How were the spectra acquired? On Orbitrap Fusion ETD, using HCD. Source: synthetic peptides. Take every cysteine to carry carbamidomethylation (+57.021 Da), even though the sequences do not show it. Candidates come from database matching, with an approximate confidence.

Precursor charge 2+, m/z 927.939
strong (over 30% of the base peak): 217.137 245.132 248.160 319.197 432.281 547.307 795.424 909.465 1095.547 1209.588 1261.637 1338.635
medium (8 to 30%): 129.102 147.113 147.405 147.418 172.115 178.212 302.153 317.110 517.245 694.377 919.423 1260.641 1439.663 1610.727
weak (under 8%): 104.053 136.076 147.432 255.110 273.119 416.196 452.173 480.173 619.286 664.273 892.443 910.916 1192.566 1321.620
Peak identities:
* 104.05 = imm. M
* 129.10 = y1-H2O
* 147.11 = y1
* 217.14 = a2
* 245.13 = b2
* 248.16 = y2
* 255.11 = int GNT-H2O
* 273.12 = int GNT
* 302.15 = b3
* 319.20 = y3
* 416.20 = b4
* 432.28 = y4
* 517.25 = b5
* 547.31 = y5
* 694.38 = y6
* 795.42 = y7
* 892.44 = y8-NH3
* 909.47 = y8
* 919.42 = precursor-NH3++
* 1095.55 = y9
* 1192.57 = y10-NH3
* 1209.59 = y10
* 1338.64 = y11
* 1610.73 = y14
Rank 1: MLGNTENWNTFDIATK (99%)
Modifications: none | Elemental formula: C81H123N21O27S | Monoisotopic mass: 1853.8618 Da | Explained intensity: 76% | Bonds covered: 14 of 15 | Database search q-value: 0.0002 | Measured neutral mass: 1853.863 Da | Stretches of unproven order: M1-L2